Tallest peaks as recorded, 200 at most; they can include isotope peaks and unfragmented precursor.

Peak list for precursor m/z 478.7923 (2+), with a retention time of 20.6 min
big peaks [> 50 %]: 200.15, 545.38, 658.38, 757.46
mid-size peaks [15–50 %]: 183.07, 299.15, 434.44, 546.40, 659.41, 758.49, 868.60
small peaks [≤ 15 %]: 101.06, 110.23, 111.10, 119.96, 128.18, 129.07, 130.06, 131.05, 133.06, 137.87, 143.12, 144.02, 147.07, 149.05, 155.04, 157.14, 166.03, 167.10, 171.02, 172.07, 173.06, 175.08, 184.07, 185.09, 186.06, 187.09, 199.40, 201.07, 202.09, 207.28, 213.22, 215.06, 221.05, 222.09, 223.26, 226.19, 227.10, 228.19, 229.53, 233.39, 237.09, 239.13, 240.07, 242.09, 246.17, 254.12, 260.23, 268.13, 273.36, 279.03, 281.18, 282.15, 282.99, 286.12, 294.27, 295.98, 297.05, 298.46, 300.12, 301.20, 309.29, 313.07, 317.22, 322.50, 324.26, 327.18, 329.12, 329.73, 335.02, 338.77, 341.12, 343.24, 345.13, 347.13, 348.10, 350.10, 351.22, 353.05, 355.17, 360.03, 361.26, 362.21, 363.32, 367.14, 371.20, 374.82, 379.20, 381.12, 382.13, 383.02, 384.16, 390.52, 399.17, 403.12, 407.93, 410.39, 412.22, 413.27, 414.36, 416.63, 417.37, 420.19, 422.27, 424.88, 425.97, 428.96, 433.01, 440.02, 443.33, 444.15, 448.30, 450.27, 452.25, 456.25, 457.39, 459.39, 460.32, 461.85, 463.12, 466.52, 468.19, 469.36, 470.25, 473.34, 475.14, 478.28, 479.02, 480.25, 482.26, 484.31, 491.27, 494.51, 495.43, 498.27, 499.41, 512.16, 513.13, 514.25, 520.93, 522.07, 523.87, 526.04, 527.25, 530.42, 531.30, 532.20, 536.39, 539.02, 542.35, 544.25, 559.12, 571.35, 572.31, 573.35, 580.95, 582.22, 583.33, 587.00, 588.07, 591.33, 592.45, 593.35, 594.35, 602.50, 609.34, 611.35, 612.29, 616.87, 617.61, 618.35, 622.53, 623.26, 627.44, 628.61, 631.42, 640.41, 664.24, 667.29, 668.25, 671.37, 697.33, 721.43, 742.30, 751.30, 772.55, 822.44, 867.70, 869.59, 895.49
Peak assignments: 129.07 y1-H2O, 147.07 y1, 172.07 a2, 183.07 b2-NH3, 200.15 b2, 282.15 b3-NH3, 299.15 b3, 343.24 y3-H2O, 361.26 y3, 412.22 b4, 434.44 y8-H2O++, 448.30 y4, 545.38 y5, 546.40 y5 isotope, 640.41 y6-H2O, 658.38 y6, 659.41 y6 isotope, 757.46 y7, 758.49 y7 isotope, 868.60 y8-NH3, 869.59 y8-NH3 isotope
ID: AQVLPSTLK
Est. probability: 99%
Mods: none
Chemical formula: C43H77N11O13
Calculated mass: 955.5702 Da
Share of listed intensity explained: 55%
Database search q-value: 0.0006
Protein: Methyl-accepting chemotaxis sensory transducer (Ccel_2526, B8I689)
Taxon: Ruminiclostridium cellulolyticum
Residues the ladder does not order: A1-Q2, T7-L8

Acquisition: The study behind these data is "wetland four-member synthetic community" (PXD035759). Digestion of the proteins employed trypsin. Peptides were fragmented with HCD and the spectra were recorded on LTQ Orbitrap Elite. Fragments were measured at unit resolution, so match them within 0.5 m/z.